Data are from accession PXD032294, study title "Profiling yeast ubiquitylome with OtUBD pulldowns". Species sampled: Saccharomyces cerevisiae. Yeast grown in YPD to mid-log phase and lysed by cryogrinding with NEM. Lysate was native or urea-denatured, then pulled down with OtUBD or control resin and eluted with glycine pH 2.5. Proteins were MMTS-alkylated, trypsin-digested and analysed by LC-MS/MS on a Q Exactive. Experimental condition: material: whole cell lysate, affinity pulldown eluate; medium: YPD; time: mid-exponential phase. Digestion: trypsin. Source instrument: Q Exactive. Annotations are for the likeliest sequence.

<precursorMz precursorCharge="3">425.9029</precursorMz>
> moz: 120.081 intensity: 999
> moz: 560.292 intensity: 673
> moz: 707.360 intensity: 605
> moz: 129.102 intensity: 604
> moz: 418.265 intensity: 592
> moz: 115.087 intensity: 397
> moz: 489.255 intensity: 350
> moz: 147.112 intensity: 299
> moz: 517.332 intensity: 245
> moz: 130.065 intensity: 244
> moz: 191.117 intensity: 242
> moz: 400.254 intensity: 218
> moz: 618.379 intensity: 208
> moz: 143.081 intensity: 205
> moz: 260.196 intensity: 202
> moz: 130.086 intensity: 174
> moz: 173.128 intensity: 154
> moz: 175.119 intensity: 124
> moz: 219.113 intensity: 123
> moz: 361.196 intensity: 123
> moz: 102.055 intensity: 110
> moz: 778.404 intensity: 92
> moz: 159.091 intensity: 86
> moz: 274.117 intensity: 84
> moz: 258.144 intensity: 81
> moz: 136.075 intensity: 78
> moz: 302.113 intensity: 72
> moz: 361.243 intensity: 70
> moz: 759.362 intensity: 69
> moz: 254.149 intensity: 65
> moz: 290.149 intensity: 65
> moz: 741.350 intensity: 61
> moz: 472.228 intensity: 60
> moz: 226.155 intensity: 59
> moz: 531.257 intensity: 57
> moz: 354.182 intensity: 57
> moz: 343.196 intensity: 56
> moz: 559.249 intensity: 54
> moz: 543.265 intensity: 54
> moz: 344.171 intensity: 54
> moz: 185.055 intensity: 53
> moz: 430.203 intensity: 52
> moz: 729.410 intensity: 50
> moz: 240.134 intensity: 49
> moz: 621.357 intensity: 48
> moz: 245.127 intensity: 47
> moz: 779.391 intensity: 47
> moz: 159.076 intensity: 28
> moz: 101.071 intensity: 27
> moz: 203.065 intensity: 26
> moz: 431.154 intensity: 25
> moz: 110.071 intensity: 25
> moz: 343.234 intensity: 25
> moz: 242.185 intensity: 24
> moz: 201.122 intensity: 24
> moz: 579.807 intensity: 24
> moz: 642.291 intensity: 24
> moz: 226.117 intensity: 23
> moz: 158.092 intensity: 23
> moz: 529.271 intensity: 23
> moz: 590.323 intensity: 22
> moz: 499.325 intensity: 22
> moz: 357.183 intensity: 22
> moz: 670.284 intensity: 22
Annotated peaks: 147.112 y1 | 260.196 y2 | 361.243 y3 | 418.265 y4 | 517.332 y5 | 618.379 y6 | 343.196 b3 | 529.271 b4 | 759.362 b6 | 129.102 y1-H2O | 130.086 y1-NH3 | 242.185 y2-H2O | 343.234 y3-H2O | 400.254 y4-H2O | 201.122 y4-NH3++ | 499.325 y5-H2O | 729.410 y7-H2O | 579.807 y10-H2O++ | 741.350 b6-H2O | 240.134 int. TVG-H2O | 258.144 int. TVG | 431.154 int. DWE | 559.249 int. KDWE | 102.055 immonium E | 159.091 immonium W
Proposed peptide: VKDWETVGTLK
ID confidence: near certain
Mass error: -0.1 ppm
Matched intensity: 38%
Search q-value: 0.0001
Protein's organism: Saccharomyces cerevisiae
Neutral mass: 1274.687 Da
Residues whose order the peaks leave open: V1-D3
Likely also present: AAFAQWR, charge 2, m/z 425.22; its peaks: 143.081 b2 | 175.119 y1 | 290.149 b3 | 361.196 y2 | 489.255 y3 | 560.292 y4 | 707.360 y5